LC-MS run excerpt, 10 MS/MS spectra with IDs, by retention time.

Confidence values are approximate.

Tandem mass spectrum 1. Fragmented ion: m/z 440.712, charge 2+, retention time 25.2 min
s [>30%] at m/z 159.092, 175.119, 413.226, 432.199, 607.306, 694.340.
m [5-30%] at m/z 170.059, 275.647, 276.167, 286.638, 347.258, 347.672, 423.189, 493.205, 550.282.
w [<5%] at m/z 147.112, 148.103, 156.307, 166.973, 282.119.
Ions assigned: 694.340 [y6+] | 432.199 [prec-NH3++] | 159.092 [imm. W] | 413.226 [y3+] | 607.306 [y5+] | 175.119 [y1+] | 276.167 [y2+] | 550.282 [y4+] | 275.647 [y4++] | 347.672 [y6++] | 282.119 [int. SGH]
Potential peptides:
1. WSGHHTR	0.99
Elemental formula: C38H53N15O10

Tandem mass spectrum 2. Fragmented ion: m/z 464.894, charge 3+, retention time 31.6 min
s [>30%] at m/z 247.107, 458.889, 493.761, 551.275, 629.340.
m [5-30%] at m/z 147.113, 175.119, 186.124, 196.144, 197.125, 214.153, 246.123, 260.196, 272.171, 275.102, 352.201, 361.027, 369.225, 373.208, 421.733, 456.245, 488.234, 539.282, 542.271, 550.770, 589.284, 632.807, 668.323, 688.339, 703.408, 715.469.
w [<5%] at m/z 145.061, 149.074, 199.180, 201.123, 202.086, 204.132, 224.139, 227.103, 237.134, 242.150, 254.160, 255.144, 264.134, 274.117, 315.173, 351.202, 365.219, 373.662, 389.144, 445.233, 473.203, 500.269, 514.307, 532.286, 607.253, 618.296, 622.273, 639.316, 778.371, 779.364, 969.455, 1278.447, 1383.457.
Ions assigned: 551.275 [y10++] | 493.761 [y9++] | 458.889 [prec-H2O+++] | 629.340 [y5+] | 272.171 [y2+] | 632.807 [y11++] | 542.271 [y10-H2O++] | 456.245 [y8-H2O++] | 421.733 [y7++] | 275.102 [b2-NH3+] | 369.225 [y3+] | 352.201 [y3-NH3+] | 373.662 [b7-H2O++] | 532.286 [y4+] | 389.144 [b3-H2O+] | 315.173 [y5++] | 255.144 [y2-NH3+] | 274.117 [b2-H2O+] | 264.134 [a2+] | 145.061 [int. GS] | 254.160 [y2-H2O+]
Potential peptides:
1. QYDGSGRPYPRP	0.99
Elemental formula: C61H89N19O19 | Peptide ends: one end was not made by the enzyme

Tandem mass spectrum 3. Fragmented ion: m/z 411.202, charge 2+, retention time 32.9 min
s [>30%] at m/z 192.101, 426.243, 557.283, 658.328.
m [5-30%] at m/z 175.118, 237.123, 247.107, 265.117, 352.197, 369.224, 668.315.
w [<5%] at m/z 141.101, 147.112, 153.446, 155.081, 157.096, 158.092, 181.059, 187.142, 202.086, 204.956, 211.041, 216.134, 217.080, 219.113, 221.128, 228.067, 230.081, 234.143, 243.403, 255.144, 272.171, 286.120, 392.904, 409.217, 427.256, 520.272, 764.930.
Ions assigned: 557.283 [y5+] | 426.243 [y4+] | 658.328 [y6+] | 237.123 [a2+] | 369.224 [y3+] | 265.117 [b2+] | 175.118 [y1+] | 352.197 [y3-NH3+] | 247.107 [b2-H2O+] | 409.217 [y4-NH3+] | 272.171 [y2+] | 155.081 [int. GP] | 255.144 [y2-NH3+] | 286.120 [int. MGP] | 158.092 [y1-NH3+]
Potential peptides:
1. YTMGPPR	0.99
Elemental formula: C36H56N10O10S | Peptide ends: one end was not made by the enzyme

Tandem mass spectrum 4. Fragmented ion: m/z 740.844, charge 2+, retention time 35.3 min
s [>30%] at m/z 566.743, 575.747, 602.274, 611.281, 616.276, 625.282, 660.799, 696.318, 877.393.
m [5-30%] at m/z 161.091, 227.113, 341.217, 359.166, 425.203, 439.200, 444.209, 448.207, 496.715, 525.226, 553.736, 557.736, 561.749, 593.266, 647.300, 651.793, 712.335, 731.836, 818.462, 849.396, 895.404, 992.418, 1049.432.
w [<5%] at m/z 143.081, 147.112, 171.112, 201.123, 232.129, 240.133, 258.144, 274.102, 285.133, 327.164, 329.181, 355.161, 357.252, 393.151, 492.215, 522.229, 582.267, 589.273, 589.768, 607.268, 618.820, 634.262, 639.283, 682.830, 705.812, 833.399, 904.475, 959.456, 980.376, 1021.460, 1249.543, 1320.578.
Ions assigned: 566.743 [b10-H2O++] | 660.799 [b12++] | 877.393 [b7+] | 625.282 [b11++] | 616.276 [b11-H2O++] | 575.747 [b10++] | 696.318 [b13++] | 525.226 [b9++] | 496.715 [b8++] | 593.266 [b5+] | 992.418 [b8+] | 651.793 [b12-H2O++] | 439.200 [b7++] | 849.396 [a7+] | 359.166 [b3+] | 1049.432 [b9+] | 227.113 [b2-NH3+] | 731.836 [prec-H2O++] | 161.091 [y2+] | 522.229 [b4+] | 143.081 [y2-H2O+] | 240.133 [int. GTV-H2O] | 329.181 [int. GTVA] | 959.456 [y10+] | 274.102 [int. N[+0.9840]GT] | 171.112 [int. VA] | 232.129 [y3+] | 285.133 [int. FH] | 201.123 [int. TV] | 258.144 [int. GTV]
Potential peptides:
1. SRDYAFHN[+0.9840]GTVAAA	0.99
Elemental formula: C64H93N19O22

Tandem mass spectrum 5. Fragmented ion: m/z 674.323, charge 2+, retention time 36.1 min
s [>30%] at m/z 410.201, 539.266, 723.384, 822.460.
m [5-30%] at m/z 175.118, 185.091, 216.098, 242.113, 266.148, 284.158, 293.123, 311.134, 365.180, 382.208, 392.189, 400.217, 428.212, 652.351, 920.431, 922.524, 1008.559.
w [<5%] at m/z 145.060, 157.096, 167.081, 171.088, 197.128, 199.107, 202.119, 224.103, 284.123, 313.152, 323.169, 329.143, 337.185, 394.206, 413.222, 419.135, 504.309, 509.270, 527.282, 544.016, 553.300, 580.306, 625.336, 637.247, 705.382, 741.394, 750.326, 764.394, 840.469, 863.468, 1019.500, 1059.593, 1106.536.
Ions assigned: 822.460 [y8-H3PO4+] | 723.384 [y7-H3PO4+] | 539.266 [y5-H3PO4+] | 410.201 [b5-H2O+] | 920.431 [y8+] | 652.351 [y6-H3PO4+] | 311.134 [b4-H2O+] | 175.118 [y1+] | 400.217 [a5+] | 242.113 [b3+] | 185.091 [int. PS] | 428.212 [b5+] | 284.158 [int. PSV] | 266.148 [int. PSV-H2O] | 1008.559 [y10-H3PO4+] | 509.270 [b6-H2O+] | 167.081 [int. PS-H2O] | 750.326 [y6+] | 637.247 [y5+] | 329.143 [b4+] | 224.103 [b3-H2O+] | 1106.536 [y10+] | 527.282 [b6+] | 413.222 [y3+] | 1019.500 [y9+] | 580.306 [b7-H2O+] | 157.096 [int. PS-CO] | 625.336 [prec-H3PO4++] | 145.060 [b2+]
Potential peptides:
1. SGPSVVALGS[+79.9663]THR	0.95
Elemental formula: C53H91N18O21P

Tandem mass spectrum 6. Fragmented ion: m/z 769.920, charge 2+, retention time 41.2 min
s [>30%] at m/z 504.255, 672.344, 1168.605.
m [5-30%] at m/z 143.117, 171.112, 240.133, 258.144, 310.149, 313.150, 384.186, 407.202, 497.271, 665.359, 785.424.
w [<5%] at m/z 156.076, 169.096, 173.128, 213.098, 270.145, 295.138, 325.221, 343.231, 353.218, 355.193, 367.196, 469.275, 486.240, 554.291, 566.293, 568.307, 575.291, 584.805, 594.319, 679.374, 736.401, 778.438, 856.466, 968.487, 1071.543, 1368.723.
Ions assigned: 504.255 [y5+] | 1168.605 [y12+] | 672.344 [y7+] | 407.202 [y4+] | 240.133 [b3-H2O+] | 258.144 [b3+] | 384.186 [int. PSQA] | 171.112 [b2+] | 143.117 [a2+] | 497.271 [int. PSQAL] | 310.149 [y3+] | 785.424 [y8+] | 313.150 [int. PSQ] | 665.359 [b7-H2O+] | 856.466 [y9+] | 353.218 [b4-H2O+] | 156.076 [y1+] | 295.138 [int. PSQ-H2O] | 575.291 [y6+] | 169.096 [int. PA] | 213.098 [y2+] | 584.805 [y12++] | 736.401 [b8-H2O+] | 1368.723 [y14+] | 594.319 [int. PSQALP]
Potential peptides:
1. AVSLPSQALPAPPPGH	0.99
Elemental formula: C70H111N19O20 | Peptide ends: one end was not made by the enzyme

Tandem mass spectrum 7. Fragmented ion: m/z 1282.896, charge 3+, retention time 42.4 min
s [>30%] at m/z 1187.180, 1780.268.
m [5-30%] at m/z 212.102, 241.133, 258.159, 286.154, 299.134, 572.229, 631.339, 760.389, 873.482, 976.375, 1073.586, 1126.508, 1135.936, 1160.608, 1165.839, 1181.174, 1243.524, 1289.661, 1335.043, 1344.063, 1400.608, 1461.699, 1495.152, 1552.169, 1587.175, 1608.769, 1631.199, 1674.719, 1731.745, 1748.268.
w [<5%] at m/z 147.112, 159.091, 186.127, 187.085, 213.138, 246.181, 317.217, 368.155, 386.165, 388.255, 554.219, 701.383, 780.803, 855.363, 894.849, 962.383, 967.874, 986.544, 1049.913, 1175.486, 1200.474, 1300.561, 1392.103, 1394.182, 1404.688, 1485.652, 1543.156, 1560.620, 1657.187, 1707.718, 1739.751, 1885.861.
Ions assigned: 1187.180 [y33+++] | 1780.268 [y33++] | 258.159 [a2+] | 1461.699 [y14+] | 1608.769 [y15+] | 1344.063 [y24++] | 1748.268 [y33-CH4SO++] | 1674.719 [y31++] | 572.229 [int. PNSSAD] | 1400.608 [y25++] | 873.482 [y8+] | 1289.661 [y12+] | 1631.199 [y30++] | 760.389 [y7+] | 1160.608 [y11+] | 212.102 [int. PN] | 1552.169 [y28++] | 631.339 [y6+] | 1073.586 [y10+] | 286.154 [b2+] | 1731.745 [y32++] | 299.134 [int. PNS] | 1126.508 [y20++] | 1243.524 [y22++] | 388.255 [y4+] | 1404.688 [y13+] | 1300.561 [y23++] | 986.544 [y9+] | 159.091 [imm. W] | 1485.652 [y27-H2O++] | 1885.861 [y17+] | 317.217 [y3+] | 1543.156 [b28++] | 1392.103 [y25-NH3++] | 246.181 [y2+] | 147.112 [y1+] | 386.165 [int. PNSS]
Potential peptides:
1. WVPNSSADGMLSNSM[+15.9949]HDNNYFGDESSIIENEAAVK via the M+2 peak	0.98
Elemental formula: C162H242N44O61S2

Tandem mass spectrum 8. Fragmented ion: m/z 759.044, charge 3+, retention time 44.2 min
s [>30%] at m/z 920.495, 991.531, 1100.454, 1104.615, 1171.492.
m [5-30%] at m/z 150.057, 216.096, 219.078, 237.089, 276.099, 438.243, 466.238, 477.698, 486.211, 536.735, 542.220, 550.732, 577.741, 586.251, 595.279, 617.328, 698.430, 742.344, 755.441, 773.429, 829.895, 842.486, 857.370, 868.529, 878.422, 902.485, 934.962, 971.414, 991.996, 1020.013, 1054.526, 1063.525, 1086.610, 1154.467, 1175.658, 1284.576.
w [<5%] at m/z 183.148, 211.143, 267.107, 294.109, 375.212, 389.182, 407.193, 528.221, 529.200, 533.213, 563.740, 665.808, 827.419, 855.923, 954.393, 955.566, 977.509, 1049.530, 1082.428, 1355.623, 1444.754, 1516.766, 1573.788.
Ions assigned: 991.531 [y9+] | 920.495 [y8+] | 1171.492 [b10+] | 1104.615 [y10+] | 1100.454 [b9+] | 150.057 [y1+] | 550.732 [b9++] | 934.962 [b16++] | 971.414 [b8+] | 595.279 [b5+] | 1020.013 [b18++] | 857.370 [b7+] | 829.895 [b14++] | 773.429 [y7+] | 237.089 [y2+] | 466.238 [b4+] | 586.251 [b10++] | 216.096 [b2+] | 1175.658 [y11+] | 1063.525 [b19++] | 1054.526 [b19-H2O++] | 742.344 [b6+] | 542.220 [b9-NH3++] | 617.328 [y6+] | 438.243 [a4+] | 577.741 [b10-NH3++] | 1284.576 [b11+] | 1154.467 [b10-NH3+] | 276.099 [y3-H2O+] | 486.211 [b8++] | 902.485 [y8-H2O+] | 1086.610 [y10-H2O+] | 477.698 [b8-NH3++] | 878.422 [b15++] | 219.078 [y2-H2O+] | 1355.623 [b12+] | 183.148 [int. PI-CO] | 267.107 [int. HE] | 375.212 [int. AFR] | 954.393 [b8-NH3+] | 294.109 [y3+] | 211.143 [int. PI] | 529.200 [int. HEFD] | 389.182 [y4-H2O+] | 407.193 [y4+]
Potential peptides:
1. TNLHEFDNEALAFRPILGSM	0.99
Elemental formula: C101H155N27O31S | Peptide ends: one end was not made by the enzyme

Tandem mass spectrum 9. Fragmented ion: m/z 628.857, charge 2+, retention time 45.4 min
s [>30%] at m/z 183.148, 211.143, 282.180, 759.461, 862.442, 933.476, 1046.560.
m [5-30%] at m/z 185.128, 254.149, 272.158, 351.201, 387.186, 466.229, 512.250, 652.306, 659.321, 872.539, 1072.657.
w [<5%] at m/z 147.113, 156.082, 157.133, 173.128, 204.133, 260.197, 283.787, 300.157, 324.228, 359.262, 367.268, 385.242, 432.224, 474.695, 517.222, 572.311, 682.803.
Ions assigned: 862.442 [y7+] | 933.476 [y8+] | 211.143 [b2+] | 183.148 [a2+] | 282.180 [int. PLA] | 1046.560 [y9+] | 351.201 [y3+] | 185.128 [int. LA] | 652.306 [y5+] | 512.250 [int. PLWD] | 659.321 [int. PLWDF] | 466.229 [y4+] | 572.311 [y10++] | 204.133 [y2+] | 147.113 [y1+] | 324.228 [b3+] | 157.133 [int. LA-CO]
Potential peptides:
1. IPLAPLWDFGK	0.99
Elemental formula: C63H93N13O14 | Peptide ends: one end was not made by the enzyme

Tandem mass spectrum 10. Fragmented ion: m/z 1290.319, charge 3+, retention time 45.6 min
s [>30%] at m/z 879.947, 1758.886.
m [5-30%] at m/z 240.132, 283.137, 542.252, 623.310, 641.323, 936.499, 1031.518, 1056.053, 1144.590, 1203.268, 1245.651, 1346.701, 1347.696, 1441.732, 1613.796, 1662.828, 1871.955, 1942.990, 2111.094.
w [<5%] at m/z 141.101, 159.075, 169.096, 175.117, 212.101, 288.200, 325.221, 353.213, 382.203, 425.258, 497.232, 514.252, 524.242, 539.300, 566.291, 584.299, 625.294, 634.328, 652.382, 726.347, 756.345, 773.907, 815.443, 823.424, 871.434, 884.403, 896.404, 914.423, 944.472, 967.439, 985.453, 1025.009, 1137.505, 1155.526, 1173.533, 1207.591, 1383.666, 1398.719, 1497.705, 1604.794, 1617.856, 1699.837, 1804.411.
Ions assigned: 1758.886 [y15+] | 879.947 [y15++] | 1347.696 [y25++] | 2111.094 [y19+] | 1613.796 [y30++] | 1056.053 [y19++] | 1031.518 [y8+] | 936.499 [y16++] | 240.132 [int. PAA] | 1346.701 [y11+] | 1871.955 [y16+] | 1441.732 [y27++] | 1245.651 [y10+] | 1203.268 [y34+++] | 1144.590 [y9+] | 1942.990 [y17+] | 641.323 [b7+] | 623.310 [b7-H2O+] | 542.252 [b6+] | 283.137 [int. PNA] | 1173.533 [b12+] | 1155.526 [b12-H2O+] | 497.232 [int. PNAVD] | 815.443 [y6+] | 212.101 [int. PN] | 169.096 [int. PA] | 584.299 [int. PLASSQ] | 524.242 [b6-H2O+] | 539.300 [y4+] | 353.213 [int. PAAI] | 382.203 [int. PNAV] | 1804.411 [y34++] | 773.907 [y13++] | 425.258 [y3+] | 175.117 [y1+] | 985.453 [b10+] | 967.439 [b10-H2O+] | 288.200 [y2+] | 652.382 [y5+] | 884.403 [b9+] | 756.345 [b8+] | 871.434 [y15-NH3++] | 1383.666 [b14+] | 159.075 [b2+] | 1604.794 [y30-H2O++] | 141.101 [int. PA-CO]
Potential peptides:
1. SATPNAVDQTSTPLASSQPAAIPDSLTTLSEYLNHLR via the M+2 peak	0.99
Elemental formula: C166H268N46O60

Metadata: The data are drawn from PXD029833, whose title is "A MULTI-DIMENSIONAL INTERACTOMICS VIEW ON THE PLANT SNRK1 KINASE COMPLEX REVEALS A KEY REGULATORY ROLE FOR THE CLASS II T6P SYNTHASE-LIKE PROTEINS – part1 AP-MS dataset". The material is from Arabidopsis thaliana. Cleaved with trypsin.